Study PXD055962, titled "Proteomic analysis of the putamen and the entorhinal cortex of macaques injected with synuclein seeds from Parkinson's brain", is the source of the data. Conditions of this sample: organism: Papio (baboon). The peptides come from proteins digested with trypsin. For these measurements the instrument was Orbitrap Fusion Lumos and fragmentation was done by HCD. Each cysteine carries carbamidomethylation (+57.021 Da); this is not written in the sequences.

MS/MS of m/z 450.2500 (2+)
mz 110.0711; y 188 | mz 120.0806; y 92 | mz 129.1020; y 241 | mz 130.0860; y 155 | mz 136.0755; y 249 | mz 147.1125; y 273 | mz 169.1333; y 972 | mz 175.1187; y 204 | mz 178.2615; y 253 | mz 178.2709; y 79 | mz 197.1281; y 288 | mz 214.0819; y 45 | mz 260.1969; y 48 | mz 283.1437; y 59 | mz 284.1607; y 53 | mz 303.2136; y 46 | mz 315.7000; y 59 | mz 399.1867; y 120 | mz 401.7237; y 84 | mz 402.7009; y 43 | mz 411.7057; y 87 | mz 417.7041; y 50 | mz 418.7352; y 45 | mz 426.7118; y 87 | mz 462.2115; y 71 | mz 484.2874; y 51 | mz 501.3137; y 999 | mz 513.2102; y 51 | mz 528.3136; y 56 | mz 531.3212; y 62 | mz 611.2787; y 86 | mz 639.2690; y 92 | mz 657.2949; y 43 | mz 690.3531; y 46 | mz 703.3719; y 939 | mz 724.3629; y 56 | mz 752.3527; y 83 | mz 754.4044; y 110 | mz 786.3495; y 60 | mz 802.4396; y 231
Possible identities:
#1 PVSDPTKR (almost certain)
Molecular formula: C38H66N12O13; Precursor mass error: -2.0 ppm; Intensity explained: 58%; Stretches of unproven order: P5-T6
Ion assignments:
mz 110.0711; y 188; id ? | mz 120.0806; y 92; id ? | mz 129.1020; y 241; id ? | mz 130.0860; y 155; id ? | mz 136.0755; y 249; id ? | mz 147.1125; y 273; id ? | mz 169.1333; y 972; id a2 | mz 175.1187; y 204; id y1 | mz 178.2615; y 253; id ? | mz 178.2709; y 79; id ? | mz 197.1281; y 288; id b2 | mz 214.0819; y 45; id ? | mz 260.1969; y 48; id ? | mz 283.1437; y 59; id ? | mz 284.1607; y 53; id b3 | mz 303.2136; y 46; id y2 | mz 315.7000; y 59; id ? | mz 399.1867; y 120; id b4 | mz 401.7237; y 84; id y7++ | mz 402.7009; y 43; id ? | mz 411.7057; y 87; id ? | mz 417.7041; y 50; id ? | mz 418.7352; y 45; id ? | mz 426.7118; y 87; id ? | mz 462.2115; y 71; id ? | mz 484.2874; y 51; id y4-NH3 | mz 501.3137; y 999; id y4 | mz 513.2102; y 51; id ? | mz 528.3136; y 56; id ? | mz 531.3212; y 62; id ? | mz 611.2787; y 86; id ? | mz 639.2690; y 92; id ? | mz 657.2949; y 43; id ? | mz 690.3531; y 46; id ? | mz 703.3719; y 939; id y6 | mz 724.3629; y 56; id ? | mz 752.3527; y 83; id ? | mz 754.4044; y 110; id ? | mz 786.3495; y 60; id ? | mz 802.4396; y 231; id y7